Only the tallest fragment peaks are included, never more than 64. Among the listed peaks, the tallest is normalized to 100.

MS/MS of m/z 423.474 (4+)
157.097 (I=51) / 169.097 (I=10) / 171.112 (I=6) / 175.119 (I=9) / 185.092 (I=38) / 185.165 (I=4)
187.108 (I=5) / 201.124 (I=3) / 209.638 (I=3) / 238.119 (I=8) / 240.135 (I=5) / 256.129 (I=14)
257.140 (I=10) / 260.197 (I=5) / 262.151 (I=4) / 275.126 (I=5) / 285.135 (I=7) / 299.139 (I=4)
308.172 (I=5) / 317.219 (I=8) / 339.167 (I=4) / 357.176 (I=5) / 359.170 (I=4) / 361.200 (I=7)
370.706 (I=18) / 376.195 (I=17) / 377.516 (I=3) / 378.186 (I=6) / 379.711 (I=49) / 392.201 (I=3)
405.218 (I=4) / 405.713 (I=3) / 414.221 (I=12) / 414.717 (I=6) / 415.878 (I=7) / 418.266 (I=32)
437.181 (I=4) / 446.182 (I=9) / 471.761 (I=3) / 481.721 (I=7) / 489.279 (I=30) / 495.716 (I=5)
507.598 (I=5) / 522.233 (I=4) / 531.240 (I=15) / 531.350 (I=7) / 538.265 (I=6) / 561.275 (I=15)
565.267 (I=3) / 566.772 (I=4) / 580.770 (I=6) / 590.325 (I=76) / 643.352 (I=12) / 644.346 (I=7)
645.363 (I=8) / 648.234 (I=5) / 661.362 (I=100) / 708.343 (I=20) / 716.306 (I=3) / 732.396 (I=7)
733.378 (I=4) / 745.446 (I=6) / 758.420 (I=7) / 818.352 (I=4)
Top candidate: AVHHDEEKDVITGLK [90%]
Chemical formula: C73H119N21O25; Monoisotopic mass: 1689.8686 Da; Bonds covered: 10 of 14; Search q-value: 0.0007; Protein: NADPH oxidase 2 (Cybb, Q61093); Cleavage: one end was not made by the enzyme; Stretches of unproven order: H4-E7, L14-K15
Peak labels:
| m/z | ion |
|---|---|
| 171.112 | b2 |
| 201.124 | y4-NH3++ |
| 209.638 | y4++ |
| 260.197 | y2 |
| 308.172 | b3 |
| 317.219 | y3 |
| 405.713 | y14++++ |
| 418.266 | y4 |
| 507.598 | y13+++ |
| 522.233 | b9-H2O++ |
| 531.240 | b9++ |
| 531.350 | y5 |
| 580.770 | b10++ |
| 745.446 | y7 |
| 818.352 | b7 |

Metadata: Sample species: Mus musculus. The digest was prepared with trypsin. Acquisition: HCD on Orbitrap Exploris 480.